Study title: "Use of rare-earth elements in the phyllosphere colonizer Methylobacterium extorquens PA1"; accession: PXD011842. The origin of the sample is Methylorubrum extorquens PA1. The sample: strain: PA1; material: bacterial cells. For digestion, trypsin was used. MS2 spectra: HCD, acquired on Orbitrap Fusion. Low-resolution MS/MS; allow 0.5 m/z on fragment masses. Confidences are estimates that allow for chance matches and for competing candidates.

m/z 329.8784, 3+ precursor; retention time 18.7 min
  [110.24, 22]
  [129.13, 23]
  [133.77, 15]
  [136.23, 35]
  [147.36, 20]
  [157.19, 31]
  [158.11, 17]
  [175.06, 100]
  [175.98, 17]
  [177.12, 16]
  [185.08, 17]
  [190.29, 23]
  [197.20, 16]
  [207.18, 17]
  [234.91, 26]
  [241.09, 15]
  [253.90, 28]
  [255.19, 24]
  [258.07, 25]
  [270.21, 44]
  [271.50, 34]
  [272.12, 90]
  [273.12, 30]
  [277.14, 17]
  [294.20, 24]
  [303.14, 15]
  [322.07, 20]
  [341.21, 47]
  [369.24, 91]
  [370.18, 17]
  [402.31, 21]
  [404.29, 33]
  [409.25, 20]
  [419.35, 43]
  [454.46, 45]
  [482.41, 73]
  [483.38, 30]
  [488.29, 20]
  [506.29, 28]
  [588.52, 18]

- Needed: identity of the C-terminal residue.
  Arginine, R.

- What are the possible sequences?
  {"RIVIPHPR": "99%"}

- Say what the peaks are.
  175.06 is y(1), 369.24 is b(3), 272.12 is y(2), 482.41 is b(4), 341.21 is a(3), 270.21 is b(2), 157.19 is y(1)-18, 483.38 is b(4)+i, 506.29 is y(4), 253.90 is y(4)^2, 129.13 is a(1), 409.25 is y(3), 370.18 is b(3)+i, 185.08 is b(3)^2